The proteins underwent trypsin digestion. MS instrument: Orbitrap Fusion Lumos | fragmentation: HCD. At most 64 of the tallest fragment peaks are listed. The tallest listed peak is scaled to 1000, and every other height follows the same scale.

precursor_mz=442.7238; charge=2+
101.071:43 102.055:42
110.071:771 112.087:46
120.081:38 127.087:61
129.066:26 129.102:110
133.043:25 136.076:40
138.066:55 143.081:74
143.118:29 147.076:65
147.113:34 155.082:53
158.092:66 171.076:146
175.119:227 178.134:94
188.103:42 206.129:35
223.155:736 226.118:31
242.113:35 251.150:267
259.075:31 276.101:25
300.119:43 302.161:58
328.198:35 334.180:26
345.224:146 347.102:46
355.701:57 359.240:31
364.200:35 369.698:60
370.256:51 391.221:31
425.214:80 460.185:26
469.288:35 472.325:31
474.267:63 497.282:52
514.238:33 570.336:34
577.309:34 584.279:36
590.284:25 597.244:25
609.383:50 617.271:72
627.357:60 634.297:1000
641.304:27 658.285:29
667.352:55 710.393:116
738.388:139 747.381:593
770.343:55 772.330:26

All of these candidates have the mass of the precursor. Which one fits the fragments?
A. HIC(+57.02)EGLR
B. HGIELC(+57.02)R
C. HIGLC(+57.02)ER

Option A. b and y ion matches: 7 for A, 2 for B and 4 for C.

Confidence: confident
Fragment matches: 102.06 -> imm E, 110.07 -> imm H, 112.09 -> imm R-NH3, 133.04 -> imm C(cam), 158.09 -> y1-NH3, 175.12 -> y1, 223.16 -> a2, 251.15 -> b2, 328.20 -> y3-NH3, 345.22 -> y3, 347.10 -> internal-C(+57.02)EG, 460.19 -> internal-IC(+57.02)EG, 474.27 -> y4, 597.24 -> b5, 617.27 -> y5-NH3, 634.30 -> y5, 747.38 -> y6